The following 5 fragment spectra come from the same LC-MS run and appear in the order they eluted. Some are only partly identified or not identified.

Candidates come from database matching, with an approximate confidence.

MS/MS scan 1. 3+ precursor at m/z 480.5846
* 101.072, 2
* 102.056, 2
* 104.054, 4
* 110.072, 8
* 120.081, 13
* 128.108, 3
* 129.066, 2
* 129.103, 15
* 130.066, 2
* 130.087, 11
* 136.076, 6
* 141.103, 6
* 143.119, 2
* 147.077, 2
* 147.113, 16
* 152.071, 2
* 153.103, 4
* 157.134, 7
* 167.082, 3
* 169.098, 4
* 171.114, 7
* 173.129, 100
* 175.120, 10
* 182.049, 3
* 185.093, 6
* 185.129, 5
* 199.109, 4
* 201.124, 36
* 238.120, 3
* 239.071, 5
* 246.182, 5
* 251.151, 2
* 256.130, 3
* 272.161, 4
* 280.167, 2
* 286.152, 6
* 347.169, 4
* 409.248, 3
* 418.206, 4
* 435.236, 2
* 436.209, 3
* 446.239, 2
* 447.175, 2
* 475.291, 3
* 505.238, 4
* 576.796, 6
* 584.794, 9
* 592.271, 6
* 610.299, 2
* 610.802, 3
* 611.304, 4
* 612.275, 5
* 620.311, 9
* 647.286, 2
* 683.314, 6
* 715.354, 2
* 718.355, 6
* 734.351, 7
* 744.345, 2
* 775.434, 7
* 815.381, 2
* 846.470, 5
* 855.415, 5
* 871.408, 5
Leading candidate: SLAPSIH[+15.9949]GHDYVK (less likely, 35%) / SLAPSIHGH[+15.9949]DYVK (less likely, 35%)
Precursor neutral mass: 1438.732 Da
Assignments (first sequence):
ion	m/z
y1	147.113
y2	246.182
y3	409.248
y6	718.355
y7	871.408
y7++	436.209
y10++	584.794
y11++	620.311
b2	201.124
b3	272.161
y1-H2O	129.103
y1-NH3	130.087
y11-H2O++	611.304
a2	173.129
int AP-CO	141.103
int LA-CO	157.134
int PS-H2O	167.082
int AP	169.098
int PS	185.093
int LA	185.129
int APS-H2O	238.120
int APS	256.130
imm(H)	110.072
imm(Y)	136.076

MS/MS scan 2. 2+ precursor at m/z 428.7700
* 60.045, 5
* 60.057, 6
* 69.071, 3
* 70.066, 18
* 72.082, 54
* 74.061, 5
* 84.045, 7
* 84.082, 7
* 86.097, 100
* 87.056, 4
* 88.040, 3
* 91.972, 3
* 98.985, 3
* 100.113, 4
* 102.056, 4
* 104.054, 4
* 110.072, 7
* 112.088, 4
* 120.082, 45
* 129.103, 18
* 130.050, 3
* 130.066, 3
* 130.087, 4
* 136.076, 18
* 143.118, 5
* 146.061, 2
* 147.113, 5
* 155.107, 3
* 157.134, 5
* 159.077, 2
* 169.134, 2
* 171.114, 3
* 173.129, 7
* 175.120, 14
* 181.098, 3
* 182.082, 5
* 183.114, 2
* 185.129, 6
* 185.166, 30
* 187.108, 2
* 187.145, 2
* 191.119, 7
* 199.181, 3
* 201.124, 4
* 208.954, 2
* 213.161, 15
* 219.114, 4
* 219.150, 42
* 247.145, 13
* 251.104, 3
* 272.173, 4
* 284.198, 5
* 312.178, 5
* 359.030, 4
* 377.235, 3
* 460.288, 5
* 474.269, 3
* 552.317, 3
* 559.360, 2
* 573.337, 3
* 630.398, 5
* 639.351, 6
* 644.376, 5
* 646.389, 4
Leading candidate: unknown
Precursor neutral mass: 855.525 Da

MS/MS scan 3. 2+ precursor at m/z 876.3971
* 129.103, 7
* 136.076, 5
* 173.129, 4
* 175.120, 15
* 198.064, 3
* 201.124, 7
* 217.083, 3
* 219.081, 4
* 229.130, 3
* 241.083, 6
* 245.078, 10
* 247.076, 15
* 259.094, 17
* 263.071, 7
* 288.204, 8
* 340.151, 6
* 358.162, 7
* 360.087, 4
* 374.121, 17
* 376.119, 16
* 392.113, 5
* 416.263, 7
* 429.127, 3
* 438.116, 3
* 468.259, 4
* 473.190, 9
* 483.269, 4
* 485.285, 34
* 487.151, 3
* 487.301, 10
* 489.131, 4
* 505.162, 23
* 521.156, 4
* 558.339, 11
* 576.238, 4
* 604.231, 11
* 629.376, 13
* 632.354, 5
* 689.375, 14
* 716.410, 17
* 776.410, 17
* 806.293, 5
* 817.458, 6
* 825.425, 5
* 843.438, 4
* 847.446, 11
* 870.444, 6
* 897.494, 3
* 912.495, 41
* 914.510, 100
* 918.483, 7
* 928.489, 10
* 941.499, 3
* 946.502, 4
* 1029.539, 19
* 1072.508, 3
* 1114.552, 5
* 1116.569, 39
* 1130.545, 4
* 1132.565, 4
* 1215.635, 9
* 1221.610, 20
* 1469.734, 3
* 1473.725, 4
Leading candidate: not identified
Precursor neutral mass: 1750.780 Da

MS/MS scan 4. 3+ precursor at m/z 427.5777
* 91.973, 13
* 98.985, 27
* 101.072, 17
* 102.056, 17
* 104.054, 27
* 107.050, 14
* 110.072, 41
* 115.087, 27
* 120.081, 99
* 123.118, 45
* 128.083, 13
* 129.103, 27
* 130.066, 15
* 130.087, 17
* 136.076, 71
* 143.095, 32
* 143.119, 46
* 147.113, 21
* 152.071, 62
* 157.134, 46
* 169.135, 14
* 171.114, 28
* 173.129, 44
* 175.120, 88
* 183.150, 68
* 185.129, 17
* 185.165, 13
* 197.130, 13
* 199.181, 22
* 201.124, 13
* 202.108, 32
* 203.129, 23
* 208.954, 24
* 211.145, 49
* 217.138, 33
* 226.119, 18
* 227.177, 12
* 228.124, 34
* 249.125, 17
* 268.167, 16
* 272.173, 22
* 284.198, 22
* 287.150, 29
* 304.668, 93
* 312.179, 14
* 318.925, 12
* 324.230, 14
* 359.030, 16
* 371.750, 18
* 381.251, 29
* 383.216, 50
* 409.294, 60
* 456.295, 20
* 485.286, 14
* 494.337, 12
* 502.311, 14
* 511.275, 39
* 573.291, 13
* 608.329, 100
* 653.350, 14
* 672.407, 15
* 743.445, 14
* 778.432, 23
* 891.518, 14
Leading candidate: YP[+15.9949]ILGIPQAHR (more likely than not, 70%)
Precursor neutral mass: 1279.711 Da
Assignments:
ion	m/z
y1	175.120
y2	312.179
y3	383.216
y4	511.275
y5	608.329
y5++	304.668
y7	778.432
y8	891.518
a2	249.125
int GIP	268.167
int ILG	284.198
int LGIP	381.251
imm(Q)	101.072
imm(H)	110.072
imm(Y)	136.076

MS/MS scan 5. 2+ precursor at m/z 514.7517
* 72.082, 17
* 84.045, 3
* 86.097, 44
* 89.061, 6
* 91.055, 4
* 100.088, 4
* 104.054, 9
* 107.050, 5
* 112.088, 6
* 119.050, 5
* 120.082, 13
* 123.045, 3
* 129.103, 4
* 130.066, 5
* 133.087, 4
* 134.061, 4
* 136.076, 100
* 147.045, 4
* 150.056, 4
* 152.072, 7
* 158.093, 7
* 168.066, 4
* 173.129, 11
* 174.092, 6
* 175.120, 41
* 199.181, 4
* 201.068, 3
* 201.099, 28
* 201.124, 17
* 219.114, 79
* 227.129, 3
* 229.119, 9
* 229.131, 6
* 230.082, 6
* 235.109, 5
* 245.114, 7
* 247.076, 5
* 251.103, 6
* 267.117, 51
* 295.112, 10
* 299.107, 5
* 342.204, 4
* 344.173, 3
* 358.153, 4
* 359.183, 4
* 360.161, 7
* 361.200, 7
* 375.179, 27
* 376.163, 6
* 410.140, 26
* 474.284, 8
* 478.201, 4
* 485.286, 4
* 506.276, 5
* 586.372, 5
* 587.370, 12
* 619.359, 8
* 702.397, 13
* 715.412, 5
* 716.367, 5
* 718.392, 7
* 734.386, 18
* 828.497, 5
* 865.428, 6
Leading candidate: YMDLLW[+31.9898]R (about even, 55%)
Precursor neutral mass: 1027.489 Da
Assignments:
ion	m/z
y1	175.120
y3	506.276
y4	619.359
y5	734.386
y6	865.428
b2	295.112
b3	410.140
y1-NH3	158.093
y2-H2O	375.179
y2-NH3	376.163
y5-NH3++	359.183
a2	267.117
int DL-CO	201.124
int DL	229.119
int MD	247.076
int DLL	342.204
int MDL	360.161
imm(L/I)	86.097
imm(M)	104.054
imm(R-NH3)	112.088
imm(Y)	136.076

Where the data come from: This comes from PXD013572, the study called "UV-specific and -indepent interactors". Sample organism: Homo sapiens. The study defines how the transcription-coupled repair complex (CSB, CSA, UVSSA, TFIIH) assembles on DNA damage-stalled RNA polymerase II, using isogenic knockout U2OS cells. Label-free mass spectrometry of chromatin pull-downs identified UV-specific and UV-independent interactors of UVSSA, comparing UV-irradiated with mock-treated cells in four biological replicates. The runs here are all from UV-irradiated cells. Sample details: strain: U2OS Flp-In/T-REx; material: cells, chromatin-enriched fraction; treatment: UV-C irradiation; dose: 20 J/m2; time: 1 h after UV; medium: DMEM with 10% fetal bovine serum. Protease: trypsin. Acquisition details: instrument Q Exactive, fragmentation HCD.